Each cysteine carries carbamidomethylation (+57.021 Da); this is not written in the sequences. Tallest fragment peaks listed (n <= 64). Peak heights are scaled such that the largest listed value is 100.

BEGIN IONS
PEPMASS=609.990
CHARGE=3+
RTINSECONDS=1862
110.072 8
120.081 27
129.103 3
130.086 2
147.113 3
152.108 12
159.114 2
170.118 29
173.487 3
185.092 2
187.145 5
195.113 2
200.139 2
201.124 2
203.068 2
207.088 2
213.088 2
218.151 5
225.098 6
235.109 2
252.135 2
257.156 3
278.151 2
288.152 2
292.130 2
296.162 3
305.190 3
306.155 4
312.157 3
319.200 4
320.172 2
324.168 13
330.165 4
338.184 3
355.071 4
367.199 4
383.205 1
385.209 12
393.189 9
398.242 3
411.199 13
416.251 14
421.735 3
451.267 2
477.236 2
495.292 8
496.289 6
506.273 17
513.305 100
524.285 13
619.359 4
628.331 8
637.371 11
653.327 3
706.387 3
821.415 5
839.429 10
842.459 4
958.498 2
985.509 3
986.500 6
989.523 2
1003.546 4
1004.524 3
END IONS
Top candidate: SVHSLISDFK[+86.0368]DPPTAK
Posterior probability: 0.90
Share of listed intensity explained: 78% | Bonds covered: 12 of 15 | Neutral mass: 1826.948 Da
Annotation: 110.072 imm H; 120.081 imm F; 129.103 y1-18; 130.086 y1-17; 147.113 y1; 159.114 a2; 185.092 internal DP-28; 195.113 internal PP; 200.139 y2-18; 201.124 y2-17; 203.068 internal SD; 207.088 internal HS-18; 213.088 internal DP; 218.151 y2; 225.098 internal HS; 257.156 y5^2; 278.151 internal PPT-18; 296.162 internal PPT; 306.155 b3-18; 319.200 y3; 320.172 internal HSL-18; 324.168 b3; 330.165 internal K[+86.0368]D; 338.184 internal HSL; 367.199 internal PPTA; 383.205 a4; 393.189 b4-18; 398.242 y4-18; 411.199 b4; 416.251 y4; 421.735 y7^2; 451.267 internal HSLI; 477.236 internal DFK[+86.0368]; 495.292 y5-18; 496.289 a5; 506.273 b5-18; 513.305 y5; 524.285 b5; 619.359 b6-18; 628.331 y6; 637.371 b6; 706.387 b7-18; 839.429 b8; 842.459 y7; 958.498 a9; 986.500 b9; 989.523 y8

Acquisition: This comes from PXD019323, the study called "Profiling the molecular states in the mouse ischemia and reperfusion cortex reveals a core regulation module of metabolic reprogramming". Biological source: Mus musculus. Digestion of the proteins employed trypsin. Instrument: Q Exactive Plus; fragmentation: HCD.